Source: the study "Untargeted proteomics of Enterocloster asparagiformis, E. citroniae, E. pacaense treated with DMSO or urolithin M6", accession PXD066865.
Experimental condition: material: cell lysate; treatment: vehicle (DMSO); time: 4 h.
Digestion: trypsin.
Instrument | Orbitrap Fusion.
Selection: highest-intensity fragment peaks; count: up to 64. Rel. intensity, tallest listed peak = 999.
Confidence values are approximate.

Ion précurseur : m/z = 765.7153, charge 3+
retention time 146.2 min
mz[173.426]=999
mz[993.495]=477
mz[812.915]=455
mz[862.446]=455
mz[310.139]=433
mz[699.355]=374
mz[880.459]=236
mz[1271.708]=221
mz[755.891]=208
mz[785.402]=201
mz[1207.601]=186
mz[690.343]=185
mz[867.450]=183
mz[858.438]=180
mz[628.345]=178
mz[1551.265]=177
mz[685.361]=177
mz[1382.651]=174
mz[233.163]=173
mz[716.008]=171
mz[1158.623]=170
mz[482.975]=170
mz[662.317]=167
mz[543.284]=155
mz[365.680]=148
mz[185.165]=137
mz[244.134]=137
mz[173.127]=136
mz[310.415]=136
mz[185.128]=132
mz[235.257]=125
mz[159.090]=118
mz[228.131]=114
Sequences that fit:
1) RPEEKELLESWINVFDYQ	90%
Mods: none; Molecular formula: C105H155N25O33; Monoisotopic mass: 2294.1219 Da; Mass error: +0.9 ppm; Explained intensity: 35%; Bonds covered: 5 of 17; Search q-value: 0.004; Order not fixed by the main ion series: R1-W11, F15-D16, Y17-Q18
Marked peaks: 159.090 Imm-W, 310.139 y2, 690.343 b11-H2O^2+, 699.355 b11^2+, 755.891 b12^2+, 812.915 b13^2+, 862.446 b14^2+, 993.495 b16^2+